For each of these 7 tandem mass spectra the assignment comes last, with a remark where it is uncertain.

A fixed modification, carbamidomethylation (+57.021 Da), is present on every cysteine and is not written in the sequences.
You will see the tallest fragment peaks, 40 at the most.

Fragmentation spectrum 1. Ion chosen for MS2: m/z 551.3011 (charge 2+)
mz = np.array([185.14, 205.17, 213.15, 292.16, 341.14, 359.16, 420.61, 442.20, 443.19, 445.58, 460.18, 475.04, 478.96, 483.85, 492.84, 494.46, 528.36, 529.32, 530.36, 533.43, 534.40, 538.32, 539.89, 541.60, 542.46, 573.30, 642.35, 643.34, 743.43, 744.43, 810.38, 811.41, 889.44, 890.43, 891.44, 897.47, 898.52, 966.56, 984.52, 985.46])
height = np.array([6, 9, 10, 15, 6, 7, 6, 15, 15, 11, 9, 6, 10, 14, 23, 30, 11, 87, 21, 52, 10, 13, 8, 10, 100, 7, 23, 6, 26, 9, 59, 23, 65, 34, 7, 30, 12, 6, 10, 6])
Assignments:
y2	205.17
y3	292.16
y8	889.44
b2	213.15
b7	810.38
b8	897.47
b9	984.52
b9 2+	492.84
b9-H2O	966.56
a2	185.14
p-H2O 2+	542.46
b7 isotope	811.41
y8 isotope	890.43
b8 isotope	898.52
b9 isotope	985.46
First choice: IVAEHFLSSV
Certainty: likely

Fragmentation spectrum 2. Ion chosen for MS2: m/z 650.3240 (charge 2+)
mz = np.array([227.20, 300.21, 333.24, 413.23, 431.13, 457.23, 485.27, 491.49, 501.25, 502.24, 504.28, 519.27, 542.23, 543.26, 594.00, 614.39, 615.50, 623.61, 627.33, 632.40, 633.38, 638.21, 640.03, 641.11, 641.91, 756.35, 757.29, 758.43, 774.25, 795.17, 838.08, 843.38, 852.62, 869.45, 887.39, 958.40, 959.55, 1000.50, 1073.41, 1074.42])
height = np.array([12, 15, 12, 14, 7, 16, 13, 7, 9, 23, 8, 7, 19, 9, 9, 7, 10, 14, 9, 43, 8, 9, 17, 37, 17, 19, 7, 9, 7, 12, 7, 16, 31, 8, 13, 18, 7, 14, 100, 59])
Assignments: no ion series assigned
First choice: none found

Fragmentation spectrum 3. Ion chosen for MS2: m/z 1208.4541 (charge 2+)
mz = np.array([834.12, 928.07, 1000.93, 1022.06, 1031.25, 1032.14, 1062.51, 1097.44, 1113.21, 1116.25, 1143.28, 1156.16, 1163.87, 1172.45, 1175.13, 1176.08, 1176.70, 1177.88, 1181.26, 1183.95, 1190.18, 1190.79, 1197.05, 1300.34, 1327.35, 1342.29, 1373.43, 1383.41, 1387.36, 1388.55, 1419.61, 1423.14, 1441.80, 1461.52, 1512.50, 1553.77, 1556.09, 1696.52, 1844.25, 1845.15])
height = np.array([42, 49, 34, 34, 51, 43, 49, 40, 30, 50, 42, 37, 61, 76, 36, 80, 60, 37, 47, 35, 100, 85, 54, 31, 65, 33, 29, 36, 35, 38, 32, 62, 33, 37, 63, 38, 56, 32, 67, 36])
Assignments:
y9	1116.25
y12	1461.52
b12	1300.34
First choice: AKPAVEEDDDDDDNWEYDGM(ox)A
Certainty: likely

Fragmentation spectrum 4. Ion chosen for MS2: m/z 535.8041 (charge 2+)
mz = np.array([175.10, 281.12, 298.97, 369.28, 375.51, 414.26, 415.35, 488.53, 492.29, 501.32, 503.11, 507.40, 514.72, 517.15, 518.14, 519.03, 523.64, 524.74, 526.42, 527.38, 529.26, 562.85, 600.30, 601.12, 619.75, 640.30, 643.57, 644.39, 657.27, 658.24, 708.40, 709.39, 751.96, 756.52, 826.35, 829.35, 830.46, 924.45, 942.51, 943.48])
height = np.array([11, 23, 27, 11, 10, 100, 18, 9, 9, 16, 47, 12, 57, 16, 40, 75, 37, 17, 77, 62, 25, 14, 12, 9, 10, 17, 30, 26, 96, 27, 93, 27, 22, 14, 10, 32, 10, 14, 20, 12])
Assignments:
y4	414.26
y5	529.26
y7	829.35
y8	942.51
b5	657.27
b8	924.45
b5-NH3	640.30
p-H2O 2+	526.42
b5 isotope	658.24
y7 isotope	830.46
y8 isotope	943.48
First choice: KIWNDPAVK
Certainty: near certain

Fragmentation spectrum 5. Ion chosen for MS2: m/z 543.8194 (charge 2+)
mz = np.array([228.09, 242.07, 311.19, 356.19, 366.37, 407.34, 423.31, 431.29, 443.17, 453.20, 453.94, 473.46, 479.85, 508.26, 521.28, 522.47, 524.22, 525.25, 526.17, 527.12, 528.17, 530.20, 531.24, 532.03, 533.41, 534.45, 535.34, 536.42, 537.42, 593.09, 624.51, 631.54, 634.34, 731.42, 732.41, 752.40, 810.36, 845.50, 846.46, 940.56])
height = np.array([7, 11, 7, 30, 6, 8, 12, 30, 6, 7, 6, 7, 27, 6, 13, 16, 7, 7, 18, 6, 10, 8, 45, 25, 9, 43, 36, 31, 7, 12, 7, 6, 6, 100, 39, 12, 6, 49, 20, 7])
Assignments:
y3	407.34
y5	634.34
y6	731.42
y6 2+	366.37
y7	845.50
y7 2+	423.31
y8 2+	479.85
y9 2+	508.26
b3	242.07
b4	356.19
b5	453.20
b9	940.56
b8-NH3	810.36
p-H2O 2+	534.45
y6 isotope	732.41
y7 isotope	846.46
First choice: AGLNPNLFLK
Certainty: near certain

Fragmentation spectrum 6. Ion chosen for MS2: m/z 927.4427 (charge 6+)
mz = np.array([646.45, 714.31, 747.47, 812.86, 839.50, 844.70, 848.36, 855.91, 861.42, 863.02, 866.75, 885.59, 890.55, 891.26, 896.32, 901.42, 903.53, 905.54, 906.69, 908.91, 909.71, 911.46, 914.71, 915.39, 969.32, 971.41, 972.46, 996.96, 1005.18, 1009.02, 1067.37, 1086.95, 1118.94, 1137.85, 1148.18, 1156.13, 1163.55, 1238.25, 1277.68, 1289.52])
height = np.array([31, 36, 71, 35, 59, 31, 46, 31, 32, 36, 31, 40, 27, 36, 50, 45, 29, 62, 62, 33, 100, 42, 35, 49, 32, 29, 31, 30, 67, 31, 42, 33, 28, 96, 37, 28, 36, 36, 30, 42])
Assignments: no ion series assigned
First choice: unassigned

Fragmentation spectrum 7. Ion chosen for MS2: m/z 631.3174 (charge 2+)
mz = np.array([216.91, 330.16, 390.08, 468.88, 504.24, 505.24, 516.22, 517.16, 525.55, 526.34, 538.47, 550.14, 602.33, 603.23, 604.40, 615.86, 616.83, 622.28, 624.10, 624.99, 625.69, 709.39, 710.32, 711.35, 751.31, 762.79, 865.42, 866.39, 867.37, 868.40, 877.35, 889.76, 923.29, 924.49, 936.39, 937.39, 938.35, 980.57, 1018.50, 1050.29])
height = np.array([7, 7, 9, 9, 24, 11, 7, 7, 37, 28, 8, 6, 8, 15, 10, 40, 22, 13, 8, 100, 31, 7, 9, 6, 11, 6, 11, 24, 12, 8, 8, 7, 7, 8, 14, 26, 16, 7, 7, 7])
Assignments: no ion series assigned
First choice: no reliable match

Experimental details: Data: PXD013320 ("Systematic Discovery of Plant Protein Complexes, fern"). The sample is from Ceratopteris richardii. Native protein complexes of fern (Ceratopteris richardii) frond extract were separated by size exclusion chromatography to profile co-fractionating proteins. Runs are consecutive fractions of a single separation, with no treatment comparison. Enzyme: trypsin. The spectra were recorded on Orbitrap Fusion. MS2 resolution: low (0.5 m/z tolerance).